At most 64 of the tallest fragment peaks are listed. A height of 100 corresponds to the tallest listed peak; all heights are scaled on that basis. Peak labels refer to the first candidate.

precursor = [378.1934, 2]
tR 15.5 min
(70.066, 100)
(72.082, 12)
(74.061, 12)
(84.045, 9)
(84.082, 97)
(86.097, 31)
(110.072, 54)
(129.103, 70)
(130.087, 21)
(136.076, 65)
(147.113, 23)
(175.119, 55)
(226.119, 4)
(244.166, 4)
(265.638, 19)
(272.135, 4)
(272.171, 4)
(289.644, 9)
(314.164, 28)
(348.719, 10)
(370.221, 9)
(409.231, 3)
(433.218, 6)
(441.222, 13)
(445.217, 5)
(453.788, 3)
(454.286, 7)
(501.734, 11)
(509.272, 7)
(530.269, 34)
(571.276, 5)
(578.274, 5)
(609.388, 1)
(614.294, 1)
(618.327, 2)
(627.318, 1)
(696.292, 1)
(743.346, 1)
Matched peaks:
- 70.07: P immonium
- 175.12: y1
- 226.12: b3
- 265.64: y6²⁺
- 314.16: y7²⁺
- 433.22: y5
- 530.27: y6
- 627.32: y7
Possible sequences:
* AGPPGGGSR (near certain)
Elemental formula: C30H50N12O11
Calculated monoisotopic mass: 754.3722 Da
Precursor mass error: +0.1 ppm
Intensity explained: 33%
Backbone bonds with an ion: 4 of 8
From protein: Cleavage and polyadenylation specificity factor subunit 6 (Cpsf6, Q6NVF9)
Position in protein: 186-194
Taxon: Mus musculus
Measured neutral mass: 754.372 Da
Order taken from the database: A1-G2, G5-S8

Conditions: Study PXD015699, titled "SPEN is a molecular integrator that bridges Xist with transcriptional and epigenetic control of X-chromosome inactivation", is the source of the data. Sample species: Mus musculus. Sample details: material: nuclear extract; extract: GFP-trap immunoprecipitate. For digestion, trypsin was used. The mass spectrometer used was Q Exactive HF-X, with HCD as the fragmentation method.